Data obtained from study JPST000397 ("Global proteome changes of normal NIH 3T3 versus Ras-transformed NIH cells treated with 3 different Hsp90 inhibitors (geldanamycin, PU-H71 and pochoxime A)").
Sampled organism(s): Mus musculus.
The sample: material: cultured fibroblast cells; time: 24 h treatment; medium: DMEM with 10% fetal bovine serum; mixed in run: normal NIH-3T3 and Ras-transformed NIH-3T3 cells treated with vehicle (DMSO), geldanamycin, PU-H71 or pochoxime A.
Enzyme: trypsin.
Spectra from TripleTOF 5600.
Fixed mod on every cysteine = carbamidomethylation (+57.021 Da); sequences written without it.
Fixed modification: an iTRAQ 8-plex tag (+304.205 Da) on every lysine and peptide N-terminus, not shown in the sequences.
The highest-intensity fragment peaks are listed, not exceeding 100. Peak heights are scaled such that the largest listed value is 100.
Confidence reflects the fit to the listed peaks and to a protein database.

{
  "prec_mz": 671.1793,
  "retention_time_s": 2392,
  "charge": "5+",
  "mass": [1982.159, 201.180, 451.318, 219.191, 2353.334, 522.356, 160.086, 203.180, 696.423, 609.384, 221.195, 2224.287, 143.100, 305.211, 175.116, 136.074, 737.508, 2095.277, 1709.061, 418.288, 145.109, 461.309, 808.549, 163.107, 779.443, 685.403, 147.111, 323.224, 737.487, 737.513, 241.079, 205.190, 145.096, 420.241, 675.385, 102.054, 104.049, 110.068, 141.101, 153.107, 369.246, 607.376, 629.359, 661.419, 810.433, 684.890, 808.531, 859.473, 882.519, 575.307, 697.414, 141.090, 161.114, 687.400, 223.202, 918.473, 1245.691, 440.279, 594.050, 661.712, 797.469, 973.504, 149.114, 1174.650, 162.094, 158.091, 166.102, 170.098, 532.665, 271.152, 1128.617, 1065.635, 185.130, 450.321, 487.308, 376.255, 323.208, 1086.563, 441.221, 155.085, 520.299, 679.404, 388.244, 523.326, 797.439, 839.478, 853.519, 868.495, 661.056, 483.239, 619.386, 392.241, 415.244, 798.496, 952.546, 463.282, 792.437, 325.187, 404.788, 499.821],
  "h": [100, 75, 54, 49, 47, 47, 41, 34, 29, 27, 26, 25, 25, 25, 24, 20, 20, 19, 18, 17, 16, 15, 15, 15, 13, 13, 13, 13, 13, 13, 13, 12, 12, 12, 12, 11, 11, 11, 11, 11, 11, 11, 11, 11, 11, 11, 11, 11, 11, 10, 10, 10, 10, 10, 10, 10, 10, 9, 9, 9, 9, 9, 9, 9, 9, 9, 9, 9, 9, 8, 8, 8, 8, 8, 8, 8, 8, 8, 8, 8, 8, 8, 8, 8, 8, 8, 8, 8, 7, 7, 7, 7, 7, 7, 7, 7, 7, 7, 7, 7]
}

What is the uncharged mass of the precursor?
The m/z less the proton mass (1.00728), all multiplied by 5, is 3350.860 Da.

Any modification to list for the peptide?
None.

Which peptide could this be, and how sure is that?
KAPKEELASDLEEMATSSAK (confident)

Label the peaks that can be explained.
1982.16 (b10); 451.32 (y1); 2353.33 (b13); 522.36 (y2); 696.42 (y4); 609.38 (y3); 2224.29 (b12); 305.21 (whole tag); 2095.28 (b11); 1709.06 (b7); 808.55 (b2); 779.44 (y5-H2O); 737.51 (b1); 102.05 (immonium E); 594.05 (b8^3+); 797.47 (y5); 532.67 (b6^3+); 679.40 (y4-NH3); 868.50 (y6); 798.50 (b6^2+)

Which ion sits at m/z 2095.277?
It is b11 at m/z 2095.277: the first 11 residues (KAPKEELASDL), charge 1+.

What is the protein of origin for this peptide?
Nucleolar protein 56 (Nop56, Q9D6Z1), residues 505 to 524.

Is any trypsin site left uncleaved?
Total missed: 2 (after K1 and K4).